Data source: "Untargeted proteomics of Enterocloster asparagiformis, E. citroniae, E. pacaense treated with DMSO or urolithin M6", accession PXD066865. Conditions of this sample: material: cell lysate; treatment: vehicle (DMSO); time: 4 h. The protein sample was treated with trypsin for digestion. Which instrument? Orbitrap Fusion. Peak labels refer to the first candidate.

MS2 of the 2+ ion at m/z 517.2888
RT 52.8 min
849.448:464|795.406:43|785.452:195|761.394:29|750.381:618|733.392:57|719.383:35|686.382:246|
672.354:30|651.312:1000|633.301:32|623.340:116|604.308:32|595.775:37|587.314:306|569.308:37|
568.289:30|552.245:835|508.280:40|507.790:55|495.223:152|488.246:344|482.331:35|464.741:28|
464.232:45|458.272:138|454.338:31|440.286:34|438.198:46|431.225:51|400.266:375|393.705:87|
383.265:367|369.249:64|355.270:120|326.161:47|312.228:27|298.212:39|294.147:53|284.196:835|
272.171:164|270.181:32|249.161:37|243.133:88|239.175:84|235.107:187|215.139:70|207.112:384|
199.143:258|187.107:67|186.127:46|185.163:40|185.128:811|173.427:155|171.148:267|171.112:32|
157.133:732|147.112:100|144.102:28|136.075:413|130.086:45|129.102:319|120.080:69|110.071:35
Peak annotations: {"147.112": "y1", "294.147": "y2", "438.198": "y4", "495.223": "y5", "552.245": "y6", "651.312": "y7", "326.161": "y7^2", "750.381": "y8", "849.448": "y9", "185.128": "b2", "284.196": "b3", "383.265": "b4", "482.331": "b5", "129.102": "y1-18", "130.086": "y1-17", "431.225": "y5-64", "488.246": "y6-64", "587.314": "y7-64", "633.301": "y7-18", "686.382": "y8-64", "785.452": "y9-64", "157.133": "a2", "355.270": "a4", "454.338": "a5", "508.280": "prec-18^2", "171.148": "int VV-28", "199.143": "int VV", "298.212": "int VVV", "312.228": "int IVV"}
Suggested sequence: AIVVVGGGSM(+15.99)K
Certainty: 99%
Other possibilities: -
Modified residues: oxidation on M10; Error: -0.7 ppm; Matched intensity: 72%; Bonds covered: 8 of 10; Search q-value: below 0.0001; From protein: NADPH-dependent butanol dehydrogenase (adh, C0D5Y6); Taxon: [Clostridium] asparagiforme; Precursor neutral mass: 1032.563 Da